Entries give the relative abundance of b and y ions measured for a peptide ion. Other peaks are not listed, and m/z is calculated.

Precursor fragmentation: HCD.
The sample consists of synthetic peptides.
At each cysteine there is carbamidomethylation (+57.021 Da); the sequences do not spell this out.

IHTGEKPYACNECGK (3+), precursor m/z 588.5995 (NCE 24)
204.13 20 y2
251.15 370 b2
352.20 50 b3
364.16 20 y3
463.74 10 b8²⁺
499.26 10 b9²⁺
549.72 70 y9²⁺
579.27 20 b10²⁺
607.25 10 y5
613.77 20 y10²⁺
666.36 10 b6
706.80 150 y12²⁺
757.32 999 y13²⁺
767.28 40 y6
809.34 10 b14²⁺
825.85 30 y14²⁺
838.32 30 y7
1001.38 10 y8
1098.43 80 y9

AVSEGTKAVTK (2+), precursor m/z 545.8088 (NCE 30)
147.11 100 y1
171.11 340 b2
248.16 130 y2
258.14 80 b3
347.23 20 y3
352.72 30 y7²⁺
387.19 20 b4
417.24 60 y8²⁺
418.27 50 y4
460.76 999 y9²⁺
510.29 160 y10²⁺
545.26 20 b6
647.41 40 y6
673.35 70 b7
704.43 230 y7
744.39 30 b8
833.47 100 y8
843.46 70 b9
920.50 659 y9
944.50 30 b10

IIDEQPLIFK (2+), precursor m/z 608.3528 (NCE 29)
147.11 50 y1
227.18 170 b2
294.18 100 y2
342.20 60 b3
407.27 60 y3
471.24 20 b4
551.81 10 y9²⁺
599.30 40 b5
617.40 280 y5
696.36 80 b6
745.46 60 y6
809.44 20 b7
874.50 120 y7
989.53 999 y8
1102.61 190 y9

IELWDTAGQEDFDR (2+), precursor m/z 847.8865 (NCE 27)
175.12 120 y1
243.13 979 b2
290.15 50 y2
356.22 470 b3
437.21 120 y3
542.30 100 b4
552.24 120 y4
657.32 80 b5
670.28 100 y11²⁺
681.28 160 y5
726.82 140 y12²⁺
758.37 40 b6
791.34 20 y13²⁺
809.34 110 y6
829.41 50 b7
866.36 829 y7
937.40 460 y8
1038.45 589 y9
1153.48 999 y10
1339.55 659 y11
1452.64 280 y12
1581.68 40 y13

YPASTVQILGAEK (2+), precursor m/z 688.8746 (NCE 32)
147.11 240 y1
261.12 829 b2
276.16 210 y2
332.16 360 b3
347.19 140 y3
404.21 829 y4
419.19 140 b4
429.26 20 y8²⁺
517.30 619 y5
520.24 40 b5
607.34 999 y12²⁺
619.31 50 b6
630.38 370 y6
747.37 80 b7
758.44 490 y7
857.51 380 y8
860.45 80 b8
958.56 360 y9
973.54 20 b9
1030.56 20 b10
1045.59 799 y10
1116.63 779 y11
1213.68 140 y12

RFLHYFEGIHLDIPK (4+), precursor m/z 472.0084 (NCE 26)
147.11 90 y1
244.17 330 y2
277.66 340 b4²⁺
304.18 10 b2
357.25 130 y3
359.20 150 b5²⁺
361.71 120 y6²⁺
417.26 290 b3
418.26 70 y7²⁺
432.73 60 b6²⁺
434.22 170 b10³⁺
444.57 60 y11³⁺
446.77 70 y8²⁺
490.26 20 y12³⁺
497.25 60 b7²⁺
510.26 999 b12³⁺
511.29 130 y9²⁺
525.76 300 b8²⁺
547.96 240 b13³⁺
554.32 450 b4
580.31 30 b14³⁺
582.30 90 b9²⁺
584.82 270 y10²⁺
650.83 80 b10²⁺
666.35 230 y11²⁺
717.38 40 b5
722.42 80 y6
734.88 10 y12²⁺
764.89 230 b12²⁺
821.43 70 b13²⁺
892.53 40 y8
1021.57 20 y9
1050.52 50 b8
1163.60 30 b9

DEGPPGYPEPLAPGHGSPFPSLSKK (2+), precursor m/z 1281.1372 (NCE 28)
147.11 10 y1
245.08 20 b2
275.21 50 y2
302.10 70 b3
362.24 150 y3
399.15 110 b4
475.32 50 y4
496.20 40 b5
553.23 120 b6
562.36 30 y5
659.41 370 y6
669.86 20 y13²⁺
716.29 999 b7
806.48 30 y7
810.45 150 y16²⁺
813.34 30 b8
903.53 250 y8
923.50 709 y18²⁺
942.38 250 b9
990.56 50 y9
1005.03 170 y19²⁺
1033.54 20 y20²⁺
1047.58 230 y10
1082.07 70 y21²⁺
1100.52 20 b22²⁺
1130.59 749 y22²⁺
1144.04 30 b23²⁺
1152.52 90 b11
1159.10 809 y23²⁺
1184.64 40 y11
1208.08 110 b24²⁺
1223.62 919 y24²⁺
1241.66 50 y12
1338.72 460 y13
1409.75 80 y14

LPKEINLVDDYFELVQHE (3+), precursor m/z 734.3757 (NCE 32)
211.14 140 b2
285.12 999 y2
339.24 80 b3
348.21 120 b6²⁺
404.75 240 b7²⁺
413.18 450 y3
451.22 80 y7²⁺
454.28 80 b8²⁺
468.28 130 b4
511.80 120 b9²⁺
512.25 559 y4
569.31 400 b10²⁺
581.37 110 b5
625.33 799 y5
650.84 50 b11²⁺
695.41 460 b6
754.37 849 y6
788.90 60 b13²⁺
808.49 639 b7
901.44 829 y7
1064.50 150 y8
1137.61 290 b10
1294.56 500 y10
1300.68 180 b11

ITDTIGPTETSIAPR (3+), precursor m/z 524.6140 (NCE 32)
175.12 158 y1
215.14 999 b2
272.17 342 y2
322.69 53 y6²⁺
330.17 105 b3
343.21 710 y3
431.21 263 b4
456.29 368 y4
543.32 605 y5
644.37 657 y6
729.88 53 y14²⁺
773.42 131 y7
799.42 53 b8
874.46 79 y8
971.52 105 y9
1028.54 263 y10
1029.51 105 b10

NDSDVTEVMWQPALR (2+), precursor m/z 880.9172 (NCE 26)
175.12 130 y1
230.08 170 b2
288.20 40 y2
432.14 390 b4
456.29 989 y4
531.20 210 b5
584.35 480 y5
632.25 110 b6
761.29 160 b7
770.43 559 y6
860.36 170 b8
901.47 999 y7
991.40 120 b9
1000.54 579 y8
1129.58 370 y9
1177.48 60 b10
1230.63 699 y10
1329.70 60 y11
1444.73 50 y12